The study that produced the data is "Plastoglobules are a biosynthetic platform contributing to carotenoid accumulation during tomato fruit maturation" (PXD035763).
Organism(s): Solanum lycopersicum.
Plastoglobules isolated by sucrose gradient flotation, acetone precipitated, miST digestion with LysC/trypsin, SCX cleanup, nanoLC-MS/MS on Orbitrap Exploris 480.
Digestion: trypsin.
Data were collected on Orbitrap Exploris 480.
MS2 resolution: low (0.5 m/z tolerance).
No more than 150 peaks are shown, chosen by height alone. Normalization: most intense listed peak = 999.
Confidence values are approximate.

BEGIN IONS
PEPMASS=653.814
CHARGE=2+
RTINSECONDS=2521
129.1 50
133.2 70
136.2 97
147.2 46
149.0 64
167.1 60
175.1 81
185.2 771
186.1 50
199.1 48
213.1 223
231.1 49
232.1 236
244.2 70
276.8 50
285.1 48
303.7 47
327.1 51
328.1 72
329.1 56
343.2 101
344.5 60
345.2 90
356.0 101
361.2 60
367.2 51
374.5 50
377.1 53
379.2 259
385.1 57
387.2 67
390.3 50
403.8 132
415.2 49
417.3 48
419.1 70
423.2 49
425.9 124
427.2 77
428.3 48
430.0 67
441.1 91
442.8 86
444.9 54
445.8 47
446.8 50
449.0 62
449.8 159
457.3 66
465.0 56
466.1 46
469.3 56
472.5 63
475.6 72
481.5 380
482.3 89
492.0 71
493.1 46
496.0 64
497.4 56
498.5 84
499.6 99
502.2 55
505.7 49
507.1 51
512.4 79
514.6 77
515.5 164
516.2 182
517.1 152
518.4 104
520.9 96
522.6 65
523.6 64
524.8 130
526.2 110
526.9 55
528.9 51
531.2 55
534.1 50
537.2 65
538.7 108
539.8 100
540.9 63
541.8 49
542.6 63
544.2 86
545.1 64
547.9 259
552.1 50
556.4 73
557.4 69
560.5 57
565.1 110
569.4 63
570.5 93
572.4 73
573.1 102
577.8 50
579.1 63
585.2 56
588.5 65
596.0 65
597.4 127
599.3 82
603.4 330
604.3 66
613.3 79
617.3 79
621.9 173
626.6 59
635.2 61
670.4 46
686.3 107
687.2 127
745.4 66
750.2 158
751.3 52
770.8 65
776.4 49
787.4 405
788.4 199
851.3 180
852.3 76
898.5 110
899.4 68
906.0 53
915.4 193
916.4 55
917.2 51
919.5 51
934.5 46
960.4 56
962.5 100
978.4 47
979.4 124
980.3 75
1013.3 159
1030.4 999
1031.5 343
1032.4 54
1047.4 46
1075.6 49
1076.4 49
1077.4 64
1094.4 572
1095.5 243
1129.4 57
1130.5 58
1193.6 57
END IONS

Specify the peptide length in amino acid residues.
11 residues long.

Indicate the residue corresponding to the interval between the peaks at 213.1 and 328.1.
The gap equals 115.0 and corresponds to aspartate (D), which has a residue mass of 115.0.

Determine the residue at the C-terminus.
R = arginine.

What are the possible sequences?
IVDQTM(+15.99)SHFGR
Match confidence: 99%
Could also be: -

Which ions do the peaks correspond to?
175.1 [y1]; 232.1 [y2]; 379.2 [y3]; 516.2 [y4]; 603.4 [y5]; 750.2 [y6]; 851.3 [y7]; 979.4 [y8]; 1094.4 [y9]; 547.9 [y9²⁺]; 1193.6 [y10]; 597.4 [y10²⁺]; 213.1 [b2]; 328.1 [b3]; 481.5 [y8-H2O²⁺]; 1076.4 [y9-H2O]; 1077.4 [y9-NH3]; 686.3 [b6-H2O]; 687.2 [b6-NH3]; 185.2 [a2]; 604.3 [y5+i]; 751.3 [y6+i]; 852.3 [y7+i]; 980.3 [y8+i]; 1095.5 [y9+i]

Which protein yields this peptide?
Uncharacterized protein (LOC101264635, A0A3Q7GZI0), residues 117 to 127.

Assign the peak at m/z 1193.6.
At m/z 1193.6 the ion is y10, which denotes the last 10 residues (VDQTMSHFGR), charge 1+.